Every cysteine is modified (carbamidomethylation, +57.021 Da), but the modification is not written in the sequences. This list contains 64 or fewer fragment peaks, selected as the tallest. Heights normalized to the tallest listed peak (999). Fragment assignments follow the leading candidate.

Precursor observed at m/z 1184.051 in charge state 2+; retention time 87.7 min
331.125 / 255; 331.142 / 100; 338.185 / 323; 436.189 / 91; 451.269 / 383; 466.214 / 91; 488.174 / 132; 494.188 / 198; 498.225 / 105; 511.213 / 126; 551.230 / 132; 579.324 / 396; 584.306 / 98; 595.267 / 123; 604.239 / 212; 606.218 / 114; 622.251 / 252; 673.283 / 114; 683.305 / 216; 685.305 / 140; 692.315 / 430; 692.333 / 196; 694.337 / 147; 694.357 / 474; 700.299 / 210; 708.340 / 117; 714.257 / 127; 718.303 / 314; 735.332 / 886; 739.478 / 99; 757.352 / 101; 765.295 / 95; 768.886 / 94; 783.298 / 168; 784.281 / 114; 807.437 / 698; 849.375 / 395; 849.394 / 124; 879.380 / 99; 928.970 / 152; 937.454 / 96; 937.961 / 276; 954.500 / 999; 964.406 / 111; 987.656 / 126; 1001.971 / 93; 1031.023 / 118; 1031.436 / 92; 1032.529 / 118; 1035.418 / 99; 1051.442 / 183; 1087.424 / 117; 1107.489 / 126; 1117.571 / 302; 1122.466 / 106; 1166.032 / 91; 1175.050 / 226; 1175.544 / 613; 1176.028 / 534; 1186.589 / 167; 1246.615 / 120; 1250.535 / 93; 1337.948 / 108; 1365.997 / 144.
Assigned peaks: 331.125 b3, 338.185 y2, 451.269 y3, 494.188 b4, 579.324 y4, 604.239 b5-H2O, 622.251 b5, 694.357 y5, 718.303 b6-NH3, 735.332 b6, 807.437 y6, 849.375 b7, 937.454 y15(2+), 954.500 y7, 964.406 b8, 1051.442 b9, 1117.571 y8, 1122.466 b10, 1175.050 parent-H2O(2+), 1175.544 parent-NH3(2+), 1250.535 b11
Best match: SNEYQLNDSAQYFLDQLYR (0.99)
PTMs: none; Calculated monoisotopic mass: 2366.0815 Da; Share of listed intensity explained: 55%; Measured neutral mass: 2366.087 Da

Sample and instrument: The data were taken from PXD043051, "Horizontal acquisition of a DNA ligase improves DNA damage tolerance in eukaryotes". Species: Adineta vaga. Proteins were cut into peptides with trypsin. Run on timsTOF Pro.